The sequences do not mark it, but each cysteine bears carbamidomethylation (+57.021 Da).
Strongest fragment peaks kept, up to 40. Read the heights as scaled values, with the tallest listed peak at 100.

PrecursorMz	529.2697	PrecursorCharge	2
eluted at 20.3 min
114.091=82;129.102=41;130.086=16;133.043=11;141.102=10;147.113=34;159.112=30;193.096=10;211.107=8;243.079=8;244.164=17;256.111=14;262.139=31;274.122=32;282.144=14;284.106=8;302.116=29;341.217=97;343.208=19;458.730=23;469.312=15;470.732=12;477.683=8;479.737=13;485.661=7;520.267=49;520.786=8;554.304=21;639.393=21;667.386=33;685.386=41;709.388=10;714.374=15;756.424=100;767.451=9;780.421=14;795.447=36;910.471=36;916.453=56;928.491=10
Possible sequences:
  [+42.0106]-VCASEKPPK (99%)
PTMs: acetylation on the N-terminus; Elemental formula: C45H76N12O15S; Explained intensity: 62%; From protein: Ubiquitin carboxyl-terminal hydrolase 5 (USP5, P45974); Protein's organism: Homo sapiens; Neutral mass: 1056.525 Da
Assignments:
114.091=82 <a1>;129.102=41 <y1-H2O>;130.086=16 <y1-NH3>;133.043=11 <imm. C(cam)>;141.102=10 <?>;147.113=34 <y1>;159.112=30 <?>;193.096=10 <?>;211.107=8 <?>;243.079=8 <?>;244.164=17 <y2>;256.111=14 <?>;262.139=31 <?>;274.122=32 <a2>;282.144=14 <?>;284.106=8 <b2-H2O>;302.116=29 <b2>;341.217=97 <y3>;343.208=19 <?>;458.730=23 <y8++>;469.312=15 <y4>;470.732=12 <?>;477.683=8 <?>;479.737=13 <?>;485.661=7 <?>;520.267=49 <p-H2O++>;520.786=8 <?>;554.304=21 <?>;639.393=21 <?>;667.386=33 <?>;685.386=41 <y6>;709.388=10 <?>;714.374=15 <?>;756.424=100 <y7>;767.451=9 <?>;780.421=14 <?>;795.447=36 <?>;910.471=36 <?>;916.453=56 <y8>;928.491=10 <?>

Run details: Taxon: Homo sapiens. Proteolysis: trypsin. Ion dissociation was performed by HCD.